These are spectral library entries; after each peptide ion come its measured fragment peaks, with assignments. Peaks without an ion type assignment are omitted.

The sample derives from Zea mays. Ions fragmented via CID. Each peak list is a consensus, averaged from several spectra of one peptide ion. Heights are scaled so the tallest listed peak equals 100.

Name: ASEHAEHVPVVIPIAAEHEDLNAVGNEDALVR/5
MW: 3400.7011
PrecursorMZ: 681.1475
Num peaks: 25
381.652 10 b7 2+
387.265 9 y3
458.300 25 y4
479.714 8 b9 2+
529.248 33 b10 2+
573.326 43 y5
578.782 56 b11 2+
625.248 9 b6
635.324 31 b12 2+
684.354 10 y6-H2O
702.367 27 y6
734.312 9 a7
762.304 28 b7
816.409 21 y7
833.381 10 a8
856.405 36 y8-NH3
861.372 54 b8
873.430 100 y8
972.497 11 y9
1057.493 8 b10
1067.013 9 y20 2+
1123.051 7 b21 2+
1156.558 10 b11
1180.070 10 b22 2+
1269.644 11 b12
Match probability: 99%

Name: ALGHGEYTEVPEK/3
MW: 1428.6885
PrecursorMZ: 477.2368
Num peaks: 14
373.201 100 y3
472.268 29 y4
565.264 40 b6
601.312 40 y5
623.278 37 y11 2+
679.824 35 y12 2+
700.331 14 a7
702.356 38 y6
728.325 33 b7
811.362 22 b8-H2O
829.365 14 b8
940.398 11 b9-H2O
958.414 22 b9
1051.477 22 y9
Match probability: 99%